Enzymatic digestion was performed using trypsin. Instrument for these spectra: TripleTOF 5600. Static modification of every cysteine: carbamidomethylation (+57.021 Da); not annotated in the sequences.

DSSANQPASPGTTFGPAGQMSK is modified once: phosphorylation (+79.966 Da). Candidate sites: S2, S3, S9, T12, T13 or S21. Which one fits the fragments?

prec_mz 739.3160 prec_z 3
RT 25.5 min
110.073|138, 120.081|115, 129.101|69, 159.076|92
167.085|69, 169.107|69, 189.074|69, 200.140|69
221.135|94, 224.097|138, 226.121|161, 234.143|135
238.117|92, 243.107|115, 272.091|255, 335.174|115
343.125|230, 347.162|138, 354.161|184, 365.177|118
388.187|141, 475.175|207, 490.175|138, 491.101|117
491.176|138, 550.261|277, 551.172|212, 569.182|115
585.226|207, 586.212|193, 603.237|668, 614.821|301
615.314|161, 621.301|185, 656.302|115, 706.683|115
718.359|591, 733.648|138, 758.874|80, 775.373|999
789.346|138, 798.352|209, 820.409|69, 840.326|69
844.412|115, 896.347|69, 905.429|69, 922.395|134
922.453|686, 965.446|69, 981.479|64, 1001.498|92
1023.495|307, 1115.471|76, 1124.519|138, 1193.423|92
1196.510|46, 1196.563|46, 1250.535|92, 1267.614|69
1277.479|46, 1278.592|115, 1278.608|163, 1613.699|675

A fit to y11 at 1124.519 and y13 at 1278.608 is obtained with S9 and not with T12. Modification at S9 explains y10 at 1023.495, y11 at 1124.519 and y13 at 1278.608; modification at T13 does not. With the modification on S9 there is a fit to b5 at 475.175, b6 at 603.237 and y16 at 1613.699; with it on S3 there is not. The site is S9, and the peptide is written DSSANQPAS[Phospho]PGTTFGPAGQMSK.

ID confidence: 0.99
Identified fragments: 234.143 y2; 550.261 y5; 621.301 y6; 718.359 y7; 775.373 y8; 388.187 y8^2; 922.453 y9; 1023.495 y10; 1124.519 y11; 1278.608 y13; 1613.699 y16; 475.175 b5; 603.237 b6; 129.101 y1-H2O; 238.117 y4-H2O^2; 905.429 y9-NH3; 798.352 y16-H2O^2; 272.091 b3-H2O; 343.125 b4-H2O; 585.226 b6-H2O; 586.212 b6-NH3; 1196.510 b13-H3PO4; 1277.479 b13-NH3; 733.648 parent-NH3^3; 159.076 int. SA; 243.107 int. NQ; 120.081 F immonium